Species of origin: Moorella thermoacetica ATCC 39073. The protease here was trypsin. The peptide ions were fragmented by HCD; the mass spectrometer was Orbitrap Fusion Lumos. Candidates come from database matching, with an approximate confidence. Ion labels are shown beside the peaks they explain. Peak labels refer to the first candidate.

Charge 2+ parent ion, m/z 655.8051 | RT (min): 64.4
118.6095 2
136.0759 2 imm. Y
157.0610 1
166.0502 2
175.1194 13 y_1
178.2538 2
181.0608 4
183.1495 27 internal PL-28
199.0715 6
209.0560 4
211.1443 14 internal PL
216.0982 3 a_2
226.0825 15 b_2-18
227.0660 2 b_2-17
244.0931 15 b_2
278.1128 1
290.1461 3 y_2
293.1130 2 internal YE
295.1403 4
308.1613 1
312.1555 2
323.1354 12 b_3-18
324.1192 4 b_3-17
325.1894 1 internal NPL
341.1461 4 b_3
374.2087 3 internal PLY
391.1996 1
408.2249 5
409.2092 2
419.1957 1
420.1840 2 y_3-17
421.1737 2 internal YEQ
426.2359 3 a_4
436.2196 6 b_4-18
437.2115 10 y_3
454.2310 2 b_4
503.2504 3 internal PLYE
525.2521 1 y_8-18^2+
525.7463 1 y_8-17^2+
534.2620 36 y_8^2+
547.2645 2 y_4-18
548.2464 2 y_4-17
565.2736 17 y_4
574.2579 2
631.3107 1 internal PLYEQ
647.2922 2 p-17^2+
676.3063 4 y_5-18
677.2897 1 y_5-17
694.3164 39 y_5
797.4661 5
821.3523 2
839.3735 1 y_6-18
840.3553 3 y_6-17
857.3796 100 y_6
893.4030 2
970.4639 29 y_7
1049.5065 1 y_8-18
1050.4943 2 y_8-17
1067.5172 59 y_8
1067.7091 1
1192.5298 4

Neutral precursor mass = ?
The value is 1309.596 Da, the product of (m/z − 1.00728) and 2.

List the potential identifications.
ENPLYEQFDR
Estimated confidence: confident

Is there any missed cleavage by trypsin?
Zero missed sites.